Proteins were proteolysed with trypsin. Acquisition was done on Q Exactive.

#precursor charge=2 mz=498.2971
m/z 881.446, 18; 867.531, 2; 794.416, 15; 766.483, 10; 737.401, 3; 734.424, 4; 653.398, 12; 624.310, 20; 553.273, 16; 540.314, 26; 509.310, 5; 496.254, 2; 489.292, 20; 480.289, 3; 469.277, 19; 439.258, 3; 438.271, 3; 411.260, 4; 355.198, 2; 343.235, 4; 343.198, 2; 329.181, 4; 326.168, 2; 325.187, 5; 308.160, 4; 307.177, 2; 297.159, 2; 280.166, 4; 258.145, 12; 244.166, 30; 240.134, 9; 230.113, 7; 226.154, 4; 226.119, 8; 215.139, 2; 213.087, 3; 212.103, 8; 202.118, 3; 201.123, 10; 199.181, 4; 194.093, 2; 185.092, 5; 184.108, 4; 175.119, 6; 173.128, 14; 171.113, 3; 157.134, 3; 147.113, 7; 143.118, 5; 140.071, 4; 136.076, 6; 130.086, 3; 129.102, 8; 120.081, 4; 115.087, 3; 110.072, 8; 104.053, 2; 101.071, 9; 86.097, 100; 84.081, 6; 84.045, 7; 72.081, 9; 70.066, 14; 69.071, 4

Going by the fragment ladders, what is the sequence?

The precursor ion (m/z 498.2971, charge 2+) has a neutral mass of 994.580 Da.

Here is the y series, read from the C-terminus and starting from water plus a proton (19.018):
y1 147.113: +128.095 = K
y2 244.166: +97.053 = P
y4 469.277: +225.111 = tentatively P + Q, order unknown
y5 540.314: +71.037 = A
y6 653.398: +113.084 = L/I
y7 766.483: +113.085 = L/I
y8 867.531: +101.048 = T
MH+ exceeds the last y ion by 128.06, corresponding to Q

b fragments, read from the N-terminus, starting with one proton (1.007):
b2 230.113: +229.106 = tentatively Q + T, order unknown
b3 343.198: +113.085 = L/I

That gives QTLLA(225.111 Da)PK; these steps do not settle the rest. Each L may be isoleucine.

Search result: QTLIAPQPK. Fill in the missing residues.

- PQ: calculated 225.111, observed 225.111
Its calculated mass is 994.581 Da, and the precursor gives 994.580.

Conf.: near certain, 99%
Peak annotations: 147.113 (y1) | 244.166 (y2) | 469.277 (y4) | 540.314 (y5) | 653.398 (y6) | 766.483 (y7) | 867.531 (y8) | 230.113 (b2) | 343.198 (b3) | 129.102 (y1-18) | 130.086 (y1-17) | 226.154 (y2-18) | 355.198 (y3-17) | 212.103 (b2-18) | 213.087 (b2-17) | 325.187 (b3-18) | 326.168 (b3-17) | 438.271 (b4-18) | 439.258 (b4-17) | 509.310 (b5-18) | 734.424 (b7-18) | 101.071 (a1) | 202.118 (a2) | 489.292 (precursor-18^2) | 215.139 (int(TL)) | 226.119 (int(PQ)) | 297.159 (int(APQ)) | 70.066 (imm. P) | 84.045 (imm. Q-17) | 84.081 (imm. K-17) | 86.097 (imm. L/I)